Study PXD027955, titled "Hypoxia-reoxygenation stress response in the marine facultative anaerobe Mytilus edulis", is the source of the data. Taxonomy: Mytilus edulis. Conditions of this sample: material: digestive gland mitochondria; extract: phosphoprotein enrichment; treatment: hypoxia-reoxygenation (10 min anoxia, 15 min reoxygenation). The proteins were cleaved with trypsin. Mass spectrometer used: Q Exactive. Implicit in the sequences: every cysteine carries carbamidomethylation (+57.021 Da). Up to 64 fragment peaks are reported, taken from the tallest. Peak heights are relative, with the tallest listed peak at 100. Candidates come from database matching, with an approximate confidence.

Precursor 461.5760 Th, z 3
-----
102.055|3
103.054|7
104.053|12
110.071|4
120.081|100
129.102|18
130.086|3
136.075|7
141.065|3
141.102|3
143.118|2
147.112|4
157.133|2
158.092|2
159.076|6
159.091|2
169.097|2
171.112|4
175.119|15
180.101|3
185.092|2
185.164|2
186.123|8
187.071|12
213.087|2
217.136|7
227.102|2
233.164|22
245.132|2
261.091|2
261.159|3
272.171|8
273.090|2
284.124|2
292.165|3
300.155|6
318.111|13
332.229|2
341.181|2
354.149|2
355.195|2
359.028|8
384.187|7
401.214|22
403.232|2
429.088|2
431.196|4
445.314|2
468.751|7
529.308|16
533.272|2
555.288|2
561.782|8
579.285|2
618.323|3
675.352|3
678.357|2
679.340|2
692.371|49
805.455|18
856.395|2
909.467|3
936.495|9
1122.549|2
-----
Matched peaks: 102.055 (imm(E)), 104.053 (imm(M)), 120.081 (imm(F)), 136.075 (imm(Y)), 143.118 (LG-CO internal), 158.092 (y1-NH3), 159.076 (GE-CO internal), 171.112 (LG internal), 175.119 (y1), 187.071 (GE internal), 217.136 (MI-CO internal), 227.102 (PE internal), 233.164 (a2), 245.132 (MI internal), 261.091 (EM internal), 261.159 (b2), 292.165 (YK internal), 300.155 (LGE internal), 318.111 (GEM internal), 355.195 (KPE internal), 384.187 (y3-NH3), 401.214 (y3), 403.232 (y6²⁺), 431.196 (LGEM internal), 468.751 (y7²⁺), 529.308 (y4), 533.272 (y8²⁺), 561.782 (y9²⁺), 618.323 (y10²⁺), 692.371 (y5), 805.455 (y6), 936.495 (y7), 1122.549 (y9)
Ranked matches:
1. FLGEMIYKPER (confidence 99%)
Modifications: none | Theoretical neutral mass: 1381.7064 Da | Mass error: -0.2 ppm | Intensity explained: 77% | Cleavages seen: 9 of 10